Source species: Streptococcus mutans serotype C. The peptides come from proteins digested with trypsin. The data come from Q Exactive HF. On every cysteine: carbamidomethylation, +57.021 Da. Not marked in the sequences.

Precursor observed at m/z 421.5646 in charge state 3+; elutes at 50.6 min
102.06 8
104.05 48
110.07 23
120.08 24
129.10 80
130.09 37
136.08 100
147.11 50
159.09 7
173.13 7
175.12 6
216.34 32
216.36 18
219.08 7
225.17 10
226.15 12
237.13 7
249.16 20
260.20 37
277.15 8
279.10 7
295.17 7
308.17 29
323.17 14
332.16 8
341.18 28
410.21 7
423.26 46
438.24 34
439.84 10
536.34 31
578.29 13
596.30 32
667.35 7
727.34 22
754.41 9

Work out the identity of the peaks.
147.11 → y1
260.20 → y2
423.26 → y3
536.34 → y4
754.41 → y6
308.17 → y8+++
226.15 → b2
341.18 → b3
438.24 → b4
596.30 → b6
727.34 → b7
129.10 → y1-H2O
130.09 → y1-NH3
323.17 → b3-H2O
578.29 → b6-H2O
219.08 → int SM
249.16 → int LY-CO
277.15 → int LY
332.16 → int SML
104.05 → M immonium
136.08 → Y immonium

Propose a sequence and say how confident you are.
#1 KPDPASMLYLK [99%]